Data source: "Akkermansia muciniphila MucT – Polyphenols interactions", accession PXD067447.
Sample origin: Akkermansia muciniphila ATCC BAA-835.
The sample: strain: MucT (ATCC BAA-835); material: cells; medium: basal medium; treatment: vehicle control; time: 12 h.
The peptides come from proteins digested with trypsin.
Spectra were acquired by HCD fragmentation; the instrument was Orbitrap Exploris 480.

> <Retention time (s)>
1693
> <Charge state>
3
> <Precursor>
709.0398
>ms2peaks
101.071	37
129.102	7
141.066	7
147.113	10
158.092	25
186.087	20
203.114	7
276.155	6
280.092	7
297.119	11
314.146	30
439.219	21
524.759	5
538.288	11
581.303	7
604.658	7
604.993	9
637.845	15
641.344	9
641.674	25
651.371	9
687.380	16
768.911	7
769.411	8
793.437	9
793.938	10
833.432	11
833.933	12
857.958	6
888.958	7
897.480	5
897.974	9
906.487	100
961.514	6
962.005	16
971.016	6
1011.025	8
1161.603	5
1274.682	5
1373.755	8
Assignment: NAQPEFMHLRHILVYEK, probability 0.99
PTMs: none; Calculated monoisotopic mass: 2124.0939 Da; Mass error: +1.7 ppm; Explained intensity: 67%; Bonds covered: 9 of 16; Protein match: Tetratricopeptide TPR_2 repeat protein (Amuc_0025, B2UL83); Protein positions: 761-777
Fragment annotation: y1 (147.113) | y2 (276.155) | y3 (439.219) | y4 (538.288) | y5 (651.371) | y12(2+) (793.437) | y13(2+) (857.958) | y14(2+) (906.487) | y14(3+) (604.658) | b2 (186.087) | b3 (314.146) | y1-18 (129.102) | y14-18(2+) (897.480) | y14-17(2+) (897.974) | y15-18(2+) (961.514) | y15-17(2+) (962.005) | b3-17 (297.119) | a2 (158.092) | imm(Q) (101.071) | y14(3+) iso1 (604.993) | y12(2+) iso1 (793.938)